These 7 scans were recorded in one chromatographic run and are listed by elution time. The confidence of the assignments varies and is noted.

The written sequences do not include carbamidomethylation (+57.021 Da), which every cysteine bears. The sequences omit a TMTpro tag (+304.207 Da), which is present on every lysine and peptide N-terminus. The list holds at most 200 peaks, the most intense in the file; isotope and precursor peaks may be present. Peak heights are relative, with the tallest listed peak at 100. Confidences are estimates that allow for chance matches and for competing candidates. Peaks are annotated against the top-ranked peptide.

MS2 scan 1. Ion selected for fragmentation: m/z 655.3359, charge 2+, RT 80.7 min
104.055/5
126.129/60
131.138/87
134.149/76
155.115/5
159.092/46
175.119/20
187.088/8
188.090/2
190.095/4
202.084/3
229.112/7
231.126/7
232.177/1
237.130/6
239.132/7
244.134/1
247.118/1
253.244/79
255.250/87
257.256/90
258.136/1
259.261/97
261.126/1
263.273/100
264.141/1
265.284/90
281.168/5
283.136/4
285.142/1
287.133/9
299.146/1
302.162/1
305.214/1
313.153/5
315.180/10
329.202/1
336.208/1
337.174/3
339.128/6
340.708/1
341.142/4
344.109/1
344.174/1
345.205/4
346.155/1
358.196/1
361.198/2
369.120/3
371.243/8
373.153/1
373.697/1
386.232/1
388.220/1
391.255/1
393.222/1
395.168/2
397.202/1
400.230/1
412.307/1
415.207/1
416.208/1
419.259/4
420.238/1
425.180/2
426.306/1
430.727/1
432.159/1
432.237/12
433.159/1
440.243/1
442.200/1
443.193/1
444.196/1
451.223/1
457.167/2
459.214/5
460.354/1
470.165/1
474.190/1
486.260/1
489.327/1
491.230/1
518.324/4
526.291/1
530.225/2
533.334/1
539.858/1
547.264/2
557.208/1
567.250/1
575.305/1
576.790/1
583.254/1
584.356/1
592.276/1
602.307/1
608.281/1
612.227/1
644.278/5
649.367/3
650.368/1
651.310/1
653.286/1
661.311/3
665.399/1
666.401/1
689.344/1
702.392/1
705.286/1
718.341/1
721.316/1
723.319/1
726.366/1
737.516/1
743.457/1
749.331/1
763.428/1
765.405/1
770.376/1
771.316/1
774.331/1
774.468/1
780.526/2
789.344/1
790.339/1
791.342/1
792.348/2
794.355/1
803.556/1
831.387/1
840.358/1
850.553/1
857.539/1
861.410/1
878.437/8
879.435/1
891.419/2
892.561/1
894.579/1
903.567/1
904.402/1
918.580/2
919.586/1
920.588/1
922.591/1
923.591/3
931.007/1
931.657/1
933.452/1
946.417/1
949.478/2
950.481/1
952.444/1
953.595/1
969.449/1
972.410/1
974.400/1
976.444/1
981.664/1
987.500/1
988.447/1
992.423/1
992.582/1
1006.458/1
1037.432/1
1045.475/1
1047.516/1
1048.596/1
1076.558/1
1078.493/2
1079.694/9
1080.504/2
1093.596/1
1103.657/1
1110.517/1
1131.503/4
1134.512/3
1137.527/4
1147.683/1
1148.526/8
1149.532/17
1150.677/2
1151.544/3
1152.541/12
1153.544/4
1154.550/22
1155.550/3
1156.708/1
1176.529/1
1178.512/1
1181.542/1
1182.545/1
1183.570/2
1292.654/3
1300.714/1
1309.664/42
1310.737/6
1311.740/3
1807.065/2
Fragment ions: 104.055 -> M immonium, 126.129 -> tag reporter, 131.138 -> tag reporter, 134.149 -> tag reporter, 159.092 -> W immonium, 175.119 -> y1, 305.214 -> intact tag, 344.174 -> y2-NH3, 361.198 -> y2, 415.207 -> y3-NH3, 419.259 -> b1, 432.237 -> y3, 518.324 -> b2, 547.264 -> y4, 644.278 -> y5-NH3, 649.367 -> b3, 650.368 -> b3 isotope, 661.311 -> y5, 774.331 -> y6-H2O, 792.348 -> y6, 861.410 -> b5-NH3, 878.437 -> b5, 879.435 -> b5 isotope, 891.419 -> y7, 949.478 -> b6, 950.481 -> b6 isotope, 1309.664 -> prec
Top candidate: NVMNDAWR
Certainty: 0.90
Next best: nothing close
Share of listed intensity explained: 31%
Neutral mass: 1308.657 Da
Residues the ladder does not order: none

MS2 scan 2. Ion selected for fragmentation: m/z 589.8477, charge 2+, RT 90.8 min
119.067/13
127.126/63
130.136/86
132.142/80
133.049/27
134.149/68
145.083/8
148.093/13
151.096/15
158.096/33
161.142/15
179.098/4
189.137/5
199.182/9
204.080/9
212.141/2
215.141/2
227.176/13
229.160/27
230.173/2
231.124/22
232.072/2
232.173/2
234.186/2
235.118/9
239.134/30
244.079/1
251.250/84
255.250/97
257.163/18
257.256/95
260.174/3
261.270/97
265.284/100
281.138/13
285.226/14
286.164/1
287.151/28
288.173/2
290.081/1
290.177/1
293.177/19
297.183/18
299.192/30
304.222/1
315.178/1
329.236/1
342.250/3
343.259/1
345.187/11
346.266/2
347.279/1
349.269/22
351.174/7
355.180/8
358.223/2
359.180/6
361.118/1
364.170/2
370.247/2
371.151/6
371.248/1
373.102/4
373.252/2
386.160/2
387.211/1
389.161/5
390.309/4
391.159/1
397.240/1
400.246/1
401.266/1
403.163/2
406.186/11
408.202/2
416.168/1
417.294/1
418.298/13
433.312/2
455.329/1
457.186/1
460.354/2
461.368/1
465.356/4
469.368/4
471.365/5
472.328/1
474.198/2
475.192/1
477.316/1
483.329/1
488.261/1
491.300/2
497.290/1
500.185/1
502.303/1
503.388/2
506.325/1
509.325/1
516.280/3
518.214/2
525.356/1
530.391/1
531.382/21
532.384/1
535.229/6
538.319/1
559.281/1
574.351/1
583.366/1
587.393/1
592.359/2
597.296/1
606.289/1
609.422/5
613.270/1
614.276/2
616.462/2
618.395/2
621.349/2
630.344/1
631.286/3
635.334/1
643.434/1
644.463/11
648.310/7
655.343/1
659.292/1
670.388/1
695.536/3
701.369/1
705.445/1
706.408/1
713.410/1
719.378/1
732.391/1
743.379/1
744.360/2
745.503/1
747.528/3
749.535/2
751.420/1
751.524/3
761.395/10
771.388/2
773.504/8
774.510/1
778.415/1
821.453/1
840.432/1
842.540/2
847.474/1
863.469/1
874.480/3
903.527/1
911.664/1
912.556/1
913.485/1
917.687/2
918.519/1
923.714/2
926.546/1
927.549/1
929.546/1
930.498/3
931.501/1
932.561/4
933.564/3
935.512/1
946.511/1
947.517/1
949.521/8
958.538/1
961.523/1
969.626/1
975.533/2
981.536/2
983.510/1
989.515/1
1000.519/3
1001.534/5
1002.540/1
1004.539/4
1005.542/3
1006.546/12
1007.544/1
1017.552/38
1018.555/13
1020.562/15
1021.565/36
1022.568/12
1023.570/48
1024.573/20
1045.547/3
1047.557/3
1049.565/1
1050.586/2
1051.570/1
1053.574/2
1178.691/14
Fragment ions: 127.126 -> tag reporter, 130.136 -> tag reporter, 132.142 -> tag reporter, 134.149 -> tag reporter, 389.161 -> y3-NH3, 406.186 -> y3, 418.298 -> b1, 503.388 -> a2, 531.382 -> b2, 532.384 -> b2 isotope, 535.229 -> y4, 631.286 -> y5-NH3, 644.463 -> b3, 648.310 -> y5, 743.379 -> y6-H2O, 761.395 -> y6, 773.504 -> b4, 774.510 -> b4 isotope, 1178.691 -> prec
Top candidate: LILECAR
Certainty: 0.40
Next best: LLLECAR, probability 0.40
Neutral mass: 1177.681 Da

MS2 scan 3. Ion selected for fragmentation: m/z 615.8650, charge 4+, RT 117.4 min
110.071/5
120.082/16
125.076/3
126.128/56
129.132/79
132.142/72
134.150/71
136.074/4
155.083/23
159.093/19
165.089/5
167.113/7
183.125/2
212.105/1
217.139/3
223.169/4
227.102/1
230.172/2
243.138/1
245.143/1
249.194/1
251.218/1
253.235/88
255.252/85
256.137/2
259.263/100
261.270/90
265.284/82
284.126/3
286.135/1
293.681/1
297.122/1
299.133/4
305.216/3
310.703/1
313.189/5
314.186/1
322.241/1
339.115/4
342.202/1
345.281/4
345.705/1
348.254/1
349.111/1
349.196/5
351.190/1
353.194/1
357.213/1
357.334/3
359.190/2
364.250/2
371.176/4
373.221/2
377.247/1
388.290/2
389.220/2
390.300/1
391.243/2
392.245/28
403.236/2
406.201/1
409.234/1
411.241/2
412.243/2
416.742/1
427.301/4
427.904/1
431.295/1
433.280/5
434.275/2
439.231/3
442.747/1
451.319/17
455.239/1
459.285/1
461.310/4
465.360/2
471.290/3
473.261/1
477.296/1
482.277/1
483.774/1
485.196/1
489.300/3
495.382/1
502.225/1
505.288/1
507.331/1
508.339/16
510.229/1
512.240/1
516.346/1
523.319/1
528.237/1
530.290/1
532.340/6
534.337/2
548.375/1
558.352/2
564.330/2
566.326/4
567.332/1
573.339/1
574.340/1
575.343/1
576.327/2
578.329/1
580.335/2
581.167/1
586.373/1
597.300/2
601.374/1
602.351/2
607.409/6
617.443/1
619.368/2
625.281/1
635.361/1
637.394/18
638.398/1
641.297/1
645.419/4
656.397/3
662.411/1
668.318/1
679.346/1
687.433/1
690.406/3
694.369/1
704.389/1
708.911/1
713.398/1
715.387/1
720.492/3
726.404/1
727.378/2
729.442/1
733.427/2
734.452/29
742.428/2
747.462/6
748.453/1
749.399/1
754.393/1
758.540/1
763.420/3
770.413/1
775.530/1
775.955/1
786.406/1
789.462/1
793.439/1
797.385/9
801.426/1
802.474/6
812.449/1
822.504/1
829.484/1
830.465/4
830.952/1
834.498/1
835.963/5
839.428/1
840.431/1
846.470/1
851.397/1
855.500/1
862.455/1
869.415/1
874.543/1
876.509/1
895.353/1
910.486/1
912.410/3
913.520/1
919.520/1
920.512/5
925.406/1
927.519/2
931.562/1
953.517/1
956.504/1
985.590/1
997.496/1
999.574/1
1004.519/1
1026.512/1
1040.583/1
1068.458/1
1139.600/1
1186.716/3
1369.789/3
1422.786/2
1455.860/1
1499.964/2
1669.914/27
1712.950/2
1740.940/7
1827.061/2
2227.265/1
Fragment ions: 126.128 -> tag reporter, 129.132 -> tag reporter, 132.142 -> tag reporter, 134.150 -> tag reporter, 305.216 -> intact tag, 451.319 -> y1, 489.300 -> y7++, 508.339 -> y2, 532.340 -> b2, 607.409 -> y3, 645.419 -> b3, 720.492 -> y4, 733.427 -> b11-H2O++, 742.428 -> b11++, 913.520 -> b6-NH3, 927.519 -> b15++, 1669.914 -> b13, 1712.950 -> a14, 1740.940 -> b14
Top candidate: QVLLDGVRPSNADALVGK
Certainty: 0.90
Next best: nothing close
Share of listed intensity explained: 30%
Neutral mass: 2459.431 Da
Residues the ladder does not order: Q1-V2, L4-N11, A12-D13

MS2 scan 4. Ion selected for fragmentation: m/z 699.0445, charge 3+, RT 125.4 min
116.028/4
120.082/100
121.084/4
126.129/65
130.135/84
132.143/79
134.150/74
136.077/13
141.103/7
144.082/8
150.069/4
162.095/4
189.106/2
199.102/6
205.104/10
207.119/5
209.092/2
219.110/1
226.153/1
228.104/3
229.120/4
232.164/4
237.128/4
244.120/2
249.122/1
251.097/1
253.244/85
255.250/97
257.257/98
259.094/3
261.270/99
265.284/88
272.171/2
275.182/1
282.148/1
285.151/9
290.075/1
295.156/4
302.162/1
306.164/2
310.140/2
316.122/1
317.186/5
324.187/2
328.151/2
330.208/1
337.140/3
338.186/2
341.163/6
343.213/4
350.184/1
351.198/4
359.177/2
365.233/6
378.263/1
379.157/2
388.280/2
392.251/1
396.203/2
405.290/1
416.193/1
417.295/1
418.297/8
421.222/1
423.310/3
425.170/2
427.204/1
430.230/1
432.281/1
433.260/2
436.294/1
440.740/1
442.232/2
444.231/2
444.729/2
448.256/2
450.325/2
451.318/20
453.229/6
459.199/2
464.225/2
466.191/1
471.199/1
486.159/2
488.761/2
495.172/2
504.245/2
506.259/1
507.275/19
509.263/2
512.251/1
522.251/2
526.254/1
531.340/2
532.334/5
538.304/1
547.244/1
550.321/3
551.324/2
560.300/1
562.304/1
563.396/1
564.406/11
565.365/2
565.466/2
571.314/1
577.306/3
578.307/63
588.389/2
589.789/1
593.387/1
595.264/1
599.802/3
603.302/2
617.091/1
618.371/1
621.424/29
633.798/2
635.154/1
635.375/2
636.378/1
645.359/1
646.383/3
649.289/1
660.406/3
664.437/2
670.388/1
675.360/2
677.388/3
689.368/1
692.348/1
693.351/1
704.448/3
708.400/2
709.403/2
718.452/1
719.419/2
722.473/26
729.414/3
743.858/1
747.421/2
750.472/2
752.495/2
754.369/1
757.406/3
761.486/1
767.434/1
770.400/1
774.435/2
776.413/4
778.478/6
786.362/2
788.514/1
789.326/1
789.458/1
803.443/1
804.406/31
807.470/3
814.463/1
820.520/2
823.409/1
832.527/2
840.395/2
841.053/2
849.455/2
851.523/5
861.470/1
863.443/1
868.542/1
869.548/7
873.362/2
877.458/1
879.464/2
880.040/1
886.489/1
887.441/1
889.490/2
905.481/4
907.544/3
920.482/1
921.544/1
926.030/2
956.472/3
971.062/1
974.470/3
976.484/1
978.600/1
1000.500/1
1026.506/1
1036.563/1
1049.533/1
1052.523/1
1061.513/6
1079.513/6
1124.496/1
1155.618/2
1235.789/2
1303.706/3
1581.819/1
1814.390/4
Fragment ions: 120.082 -> F immonium, 121.084 -> F immonium isotope, 126.129 -> tag reporter, 130.135 -> tag reporter, 132.143 -> tag reporter, 134.150 -> tag reporter, 310.140 -> int. PET-H2O, 328.151 -> int. PET, 392.251 -> b1, 451.318 -> y1, 507.275 -> b2, 550.321 -> a3, 551.324 -> a3 isotope, 560.300 -> b3-H2O, 564.406 -> y2, 578.307 -> b3, 621.424 -> y3, 675.360 -> b4, 704.448 -> y4-H2O, 722.473 -> y4, 776.413 -> a5, 804.406 -> b5, 851.523 -> y5-H2O, 869.548 -> y5, 887.441 -> b6-H2O, 974.470 -> b7-H2O, 1061.513 -> b8-H2O, 1079.513 -> b8
Top candidate: SDAPETSSFFTGLK
Certainty: 0.99
Next best: nothing close
Share of listed intensity explained: 44%
Neutral mass: 2094.112 Da
Residues the ladder does not order: T6-S8

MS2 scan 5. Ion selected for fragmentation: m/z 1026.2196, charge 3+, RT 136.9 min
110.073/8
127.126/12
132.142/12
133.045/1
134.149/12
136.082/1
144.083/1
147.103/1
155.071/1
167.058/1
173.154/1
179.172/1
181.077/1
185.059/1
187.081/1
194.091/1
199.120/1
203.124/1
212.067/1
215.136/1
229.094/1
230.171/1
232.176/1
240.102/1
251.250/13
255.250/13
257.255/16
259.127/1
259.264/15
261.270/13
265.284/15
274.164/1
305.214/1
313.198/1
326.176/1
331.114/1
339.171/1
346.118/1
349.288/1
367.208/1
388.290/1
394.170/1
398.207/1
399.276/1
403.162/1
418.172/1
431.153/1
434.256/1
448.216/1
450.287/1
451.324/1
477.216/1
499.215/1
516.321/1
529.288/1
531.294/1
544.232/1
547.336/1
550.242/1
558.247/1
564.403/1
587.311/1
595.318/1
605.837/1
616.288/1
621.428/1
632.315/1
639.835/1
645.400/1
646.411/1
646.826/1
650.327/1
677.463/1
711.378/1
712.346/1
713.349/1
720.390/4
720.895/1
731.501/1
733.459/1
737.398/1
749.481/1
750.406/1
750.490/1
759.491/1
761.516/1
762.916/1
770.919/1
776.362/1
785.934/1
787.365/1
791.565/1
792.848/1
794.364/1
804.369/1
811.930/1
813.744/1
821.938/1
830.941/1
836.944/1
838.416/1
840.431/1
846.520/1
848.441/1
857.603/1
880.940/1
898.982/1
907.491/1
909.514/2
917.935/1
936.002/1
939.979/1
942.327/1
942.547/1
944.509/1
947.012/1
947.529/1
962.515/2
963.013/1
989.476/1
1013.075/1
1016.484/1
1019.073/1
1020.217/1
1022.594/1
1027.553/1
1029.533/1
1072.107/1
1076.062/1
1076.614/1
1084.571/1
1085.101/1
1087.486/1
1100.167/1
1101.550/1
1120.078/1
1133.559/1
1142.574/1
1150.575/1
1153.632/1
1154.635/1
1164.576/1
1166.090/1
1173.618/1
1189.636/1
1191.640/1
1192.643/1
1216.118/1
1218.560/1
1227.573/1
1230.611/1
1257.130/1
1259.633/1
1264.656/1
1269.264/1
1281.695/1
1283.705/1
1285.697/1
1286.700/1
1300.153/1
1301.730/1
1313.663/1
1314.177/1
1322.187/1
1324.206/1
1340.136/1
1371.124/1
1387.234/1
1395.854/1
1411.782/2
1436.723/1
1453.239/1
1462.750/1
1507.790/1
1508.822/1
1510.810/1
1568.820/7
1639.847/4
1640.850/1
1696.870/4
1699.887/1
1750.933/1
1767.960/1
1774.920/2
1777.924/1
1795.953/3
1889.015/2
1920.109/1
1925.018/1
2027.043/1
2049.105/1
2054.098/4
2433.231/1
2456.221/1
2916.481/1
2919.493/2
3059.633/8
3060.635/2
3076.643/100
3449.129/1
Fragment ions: 110.073 -> H immonium, 127.126 -> tag reporter, 132.142 -> tag reporter, 134.149 -> tag reporter, 305.214 -> intact tag, 434.256 -> b1, 451.324 -> y1, 547.336 -> b2, 564.403 -> y2, 621.428 -> y3, 646.411 -> b3, 711.378 -> b10-H2O++, 720.390 -> b10++, 720.895 -> b10++ isotope, 731.501 -> a4, 749.481 -> y4, 750.490 -> y4 isotope, 759.491 -> b4, 811.930 -> b12-NH3++, 840.431 -> b13-NH3++, 846.520 -> b5, 909.514 -> y5, 936.002 -> y14-NH3++, 942.547 -> b6-H2O, 944.509 -> y14++, 962.515 -> b15++, 963.013 -> b15++ isotope, 1020.217 -> prec-H2O+++, 1022.594 -> y6, 1076.062 -> b17-NH3++, 1084.571 -> b17++, 1150.575 -> y18-H2O++, 1153.632 -> y7, 1154.635 -> y7 isotope, 1164.576 -> b18++, 1189.636 -> b8, 1216.118 -> y19++, 1257.130 -> b20++, 1264.656 -> y8-NH3, 1281.695 -> y8, 1285.697 -> b9-NH3, 1286.700 -> b9-NH3 isotope, 1313.663 -> b21++, 1322.187 -> y21++, 1508.822 -> y11, 1568.820 -> b11, 1639.847 -> b12, 1640.850 -> b12 isotope, 1696.870 -> b13, 1767.960 -> a14, 1774.920 -> y13, 1777.924 -> b14-H2O, 1795.953 -> b14, 2456.221 -> b19, 3076.643 -> prec
Top candidate: EIVLSNNDLHEAGVQMLCQGLK
Certainty: 0.99
Next best: nothing close
Share of listed intensity explained: 58%
Taxon: Cricetulus griseus
Neutral mass: 3075.637 Da
Residues the ladder does not order: N6-D8

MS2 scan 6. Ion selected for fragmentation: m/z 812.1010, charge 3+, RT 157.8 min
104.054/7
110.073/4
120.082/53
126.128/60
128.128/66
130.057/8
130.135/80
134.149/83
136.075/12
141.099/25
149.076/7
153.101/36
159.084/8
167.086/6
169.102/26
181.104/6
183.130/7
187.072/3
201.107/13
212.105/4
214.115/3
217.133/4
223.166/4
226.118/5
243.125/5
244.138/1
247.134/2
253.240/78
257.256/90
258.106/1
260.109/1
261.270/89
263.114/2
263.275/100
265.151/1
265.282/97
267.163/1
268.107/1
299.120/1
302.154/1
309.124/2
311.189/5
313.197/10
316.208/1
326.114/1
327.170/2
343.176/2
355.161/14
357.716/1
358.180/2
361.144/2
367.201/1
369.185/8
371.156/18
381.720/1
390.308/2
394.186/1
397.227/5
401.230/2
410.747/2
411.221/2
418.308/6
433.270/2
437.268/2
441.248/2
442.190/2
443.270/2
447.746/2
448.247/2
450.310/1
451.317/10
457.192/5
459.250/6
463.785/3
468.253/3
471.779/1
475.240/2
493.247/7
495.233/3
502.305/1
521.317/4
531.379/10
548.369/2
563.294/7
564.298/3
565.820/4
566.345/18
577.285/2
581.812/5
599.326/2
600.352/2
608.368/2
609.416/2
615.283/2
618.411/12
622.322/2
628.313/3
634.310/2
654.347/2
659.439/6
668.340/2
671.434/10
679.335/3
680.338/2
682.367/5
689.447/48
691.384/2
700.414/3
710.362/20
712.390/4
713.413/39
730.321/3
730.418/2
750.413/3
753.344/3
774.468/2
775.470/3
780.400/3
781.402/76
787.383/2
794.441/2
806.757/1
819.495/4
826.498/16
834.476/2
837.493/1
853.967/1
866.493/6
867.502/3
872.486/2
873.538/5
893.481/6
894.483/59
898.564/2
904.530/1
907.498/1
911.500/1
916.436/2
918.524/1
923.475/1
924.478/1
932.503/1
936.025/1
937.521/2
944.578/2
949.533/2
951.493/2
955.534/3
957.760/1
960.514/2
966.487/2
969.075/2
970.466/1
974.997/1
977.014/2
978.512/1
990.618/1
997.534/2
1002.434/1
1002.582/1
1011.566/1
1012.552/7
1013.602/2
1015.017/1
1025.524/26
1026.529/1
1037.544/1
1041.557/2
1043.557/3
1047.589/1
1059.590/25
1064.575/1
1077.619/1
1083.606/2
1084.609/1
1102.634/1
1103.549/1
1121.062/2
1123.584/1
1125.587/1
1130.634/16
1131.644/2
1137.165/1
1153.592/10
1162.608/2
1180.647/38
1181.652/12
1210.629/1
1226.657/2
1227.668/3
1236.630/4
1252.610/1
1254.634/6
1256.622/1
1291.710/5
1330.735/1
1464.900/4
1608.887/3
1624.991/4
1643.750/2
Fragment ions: 104.054 -> M immonium, 120.082 -> F immonium, 126.128 -> tag reporter, 128.128 -> tag reporter, 130.135 -> tag reporter, 134.149 -> tag reporter, 226.118 -> int. PAG, 258.106 -> int. AGE, 355.161 -> int. PAGE, 451.317 -> y1, 563.294 -> b2, 564.298 -> b2 isotope, 566.345 -> y2, 581.812 -> y8-H2O++, 682.367 -> a3, 710.362 -> b3, 713.413 -> y3, 781.402 -> b4, 826.498 -> y4, 853.967 -> y13-H2O++, 866.493 -> a5, 867.502 -> a5 isotope, 894.483 -> b5, 937.521 -> y5-H2O, 955.534 -> y5, 997.534 -> a6, 1012.552 -> y6, 1025.524 -> b6, 1026.529 -> b6 isotope, 1083.606 -> y7, 1084.609 -> y7 isotope, 1125.587 -> a7, 1153.592 -> b7, 1180.647 -> y8, 1181.652 -> y8 isotope, 1236.630 -> b8-H2O, 1254.634 -> b8
Top candidate: EEFAIMQTPAGELFDK
Certainty: 0.99
Next best: nothing close
Share of listed intensity explained: 41%
Neutral mass: 2433.281 Da
Residues the ladder does not order: E1-E2

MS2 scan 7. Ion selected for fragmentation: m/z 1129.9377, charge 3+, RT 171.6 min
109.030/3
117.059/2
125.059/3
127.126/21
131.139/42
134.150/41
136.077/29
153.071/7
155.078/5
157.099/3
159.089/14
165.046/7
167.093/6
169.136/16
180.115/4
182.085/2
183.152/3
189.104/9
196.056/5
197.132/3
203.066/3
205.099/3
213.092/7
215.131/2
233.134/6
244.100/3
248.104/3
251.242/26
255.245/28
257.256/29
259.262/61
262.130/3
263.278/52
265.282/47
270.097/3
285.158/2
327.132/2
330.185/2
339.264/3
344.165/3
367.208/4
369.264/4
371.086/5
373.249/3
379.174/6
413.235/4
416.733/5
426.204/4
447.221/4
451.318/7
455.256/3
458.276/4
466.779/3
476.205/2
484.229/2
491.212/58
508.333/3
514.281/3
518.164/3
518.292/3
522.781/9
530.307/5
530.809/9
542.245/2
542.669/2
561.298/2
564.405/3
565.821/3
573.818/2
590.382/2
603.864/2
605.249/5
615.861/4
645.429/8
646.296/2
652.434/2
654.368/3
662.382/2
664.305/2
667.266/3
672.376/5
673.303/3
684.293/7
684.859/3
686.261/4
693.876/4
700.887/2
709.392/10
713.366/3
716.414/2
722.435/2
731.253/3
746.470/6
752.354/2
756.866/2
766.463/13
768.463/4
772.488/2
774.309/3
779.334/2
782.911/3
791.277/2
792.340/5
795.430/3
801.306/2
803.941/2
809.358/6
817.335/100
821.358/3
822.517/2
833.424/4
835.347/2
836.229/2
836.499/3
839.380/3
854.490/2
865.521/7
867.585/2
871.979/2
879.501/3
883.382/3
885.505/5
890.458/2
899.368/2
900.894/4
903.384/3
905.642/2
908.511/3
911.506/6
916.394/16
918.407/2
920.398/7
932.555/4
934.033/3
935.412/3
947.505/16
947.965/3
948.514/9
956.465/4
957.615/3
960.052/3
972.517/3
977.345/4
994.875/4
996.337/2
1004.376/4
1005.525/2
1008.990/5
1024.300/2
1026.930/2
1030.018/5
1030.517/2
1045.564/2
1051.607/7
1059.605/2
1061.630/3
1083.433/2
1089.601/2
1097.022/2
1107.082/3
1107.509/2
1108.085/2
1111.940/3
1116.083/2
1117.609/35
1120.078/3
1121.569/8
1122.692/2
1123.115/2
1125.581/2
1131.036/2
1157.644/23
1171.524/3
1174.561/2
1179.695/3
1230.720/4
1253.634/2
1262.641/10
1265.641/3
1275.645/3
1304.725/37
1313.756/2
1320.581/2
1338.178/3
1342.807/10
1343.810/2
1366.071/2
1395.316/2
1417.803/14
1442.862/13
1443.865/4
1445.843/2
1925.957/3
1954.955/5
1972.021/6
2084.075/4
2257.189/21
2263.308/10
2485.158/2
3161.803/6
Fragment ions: 127.126 -> tag reporter, 131.139 -> tag reporter, 134.150 -> tag reporter, 136.077 -> Y immonium, 159.089 -> W immonium, 451.318 -> y1, 564.405 -> y2, 590.382 -> b3, 766.463 -> y4, 865.521 -> y5, 947.505 -> b6, 948.514 -> b6 isotope, 1051.607 -> y6, 1107.082 -> y16-H2O++, 1116.083 -> y16++, 1157.644 -> b8, 1304.725 -> b9, 1417.803 -> b10, 2084.075 -> y15
Top candidate: ATLQDNPLFLPVEDTSYQWVDSLK
Certainty: 0.90
Next best: nothing close
Share of listed intensity explained: 22%
Neutral mass: 3386.791 Da
Residues the ladder does not order: A1-L3, Q4-N6, P7-L8, P11-Q18, D21-S22

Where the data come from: Source species: Cricetulus griseus. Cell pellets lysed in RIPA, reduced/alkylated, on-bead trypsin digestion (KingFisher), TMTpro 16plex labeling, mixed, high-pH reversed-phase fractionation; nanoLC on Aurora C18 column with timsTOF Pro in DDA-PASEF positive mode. Recorded for this sample: run type: fraction series; strain: CHO-K1 GS; material: cells; extract: tryptic peptides, high pH reversed-phase fraction; fraction: fraction 3. Enzyme used for proteolysis: trypsin. Measurements were performed with timsTOF Pro as the instrument.